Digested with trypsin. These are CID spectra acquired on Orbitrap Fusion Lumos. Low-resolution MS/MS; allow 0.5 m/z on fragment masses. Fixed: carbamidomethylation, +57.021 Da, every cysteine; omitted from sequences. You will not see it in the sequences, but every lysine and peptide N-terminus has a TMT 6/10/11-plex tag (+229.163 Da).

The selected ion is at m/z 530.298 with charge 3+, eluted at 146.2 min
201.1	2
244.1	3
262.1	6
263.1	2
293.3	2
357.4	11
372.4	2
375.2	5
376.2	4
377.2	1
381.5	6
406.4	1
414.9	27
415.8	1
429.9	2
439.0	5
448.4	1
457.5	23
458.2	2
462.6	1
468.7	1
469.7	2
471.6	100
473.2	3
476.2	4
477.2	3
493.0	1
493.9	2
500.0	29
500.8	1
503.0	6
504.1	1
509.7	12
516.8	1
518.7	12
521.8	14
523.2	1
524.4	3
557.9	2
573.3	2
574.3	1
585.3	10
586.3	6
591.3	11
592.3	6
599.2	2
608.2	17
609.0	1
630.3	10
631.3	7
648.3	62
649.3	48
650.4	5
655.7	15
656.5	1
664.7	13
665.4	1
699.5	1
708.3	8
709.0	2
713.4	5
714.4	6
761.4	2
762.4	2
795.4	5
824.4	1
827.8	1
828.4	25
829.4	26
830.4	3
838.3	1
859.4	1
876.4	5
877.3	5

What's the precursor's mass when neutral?
The neutral mass is 1587.872 Da, from (m/z − 1.00728) × 3.

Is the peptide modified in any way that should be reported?
No.

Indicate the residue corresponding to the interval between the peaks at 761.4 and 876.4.
The gap equals 115.0 and corresponds to aspartate (D), which has a residue mass of 115.0.

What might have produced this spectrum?
ELLQDIGDTLSR
Confidence: 99%

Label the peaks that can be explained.
- y2-H2O, 244.1
- y2, 262.1
- b4^2, 357.4
- y3, 375.2
- b5^2, 414.9
- y4-H2O, 458.2
- b6^2, 471.6
- y4, 476.2
- b7^2, 500.0
- b3, 585.3
- y5, 591.3
- b9^2, 608.2
- y6-H2O, 630.3
- y6, 648.3
- b10^2, 664.7
- b11^2, 708.3
- b4, 713.4
- y7, 761.4
- b5, 828.4
- y8, 876.4

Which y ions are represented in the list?
y2, y3, y4, y5, y6, y7 and y8.

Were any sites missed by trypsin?
Zero missed sites.